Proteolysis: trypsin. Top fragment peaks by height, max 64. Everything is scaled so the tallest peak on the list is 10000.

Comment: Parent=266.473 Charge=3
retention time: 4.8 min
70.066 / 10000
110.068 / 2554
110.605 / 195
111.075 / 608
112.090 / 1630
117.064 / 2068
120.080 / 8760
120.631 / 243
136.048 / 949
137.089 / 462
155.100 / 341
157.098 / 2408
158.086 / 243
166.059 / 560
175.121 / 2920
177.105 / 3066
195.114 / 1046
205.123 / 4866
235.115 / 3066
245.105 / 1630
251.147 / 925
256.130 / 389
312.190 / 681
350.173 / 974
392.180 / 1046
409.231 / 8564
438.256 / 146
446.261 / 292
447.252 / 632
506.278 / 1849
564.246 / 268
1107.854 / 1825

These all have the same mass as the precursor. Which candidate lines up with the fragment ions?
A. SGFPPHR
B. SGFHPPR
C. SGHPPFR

A, i.e. SGFPPHR.

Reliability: 0.95
Peaks accounted for: {"Imm-P": 70.07, "Imm-H": 110.07, "Imm-H M+1": 111.08, "Imm-R-17": 112.09, "a2": 117.06, "Imm-F": 120.08, "y1-17": 158.09, "y1": 175.12, "internal PP": 195.11, "y3^2+": 205.12, "internal PH": 235.12, "y3": 409.23, "y4": 506.28}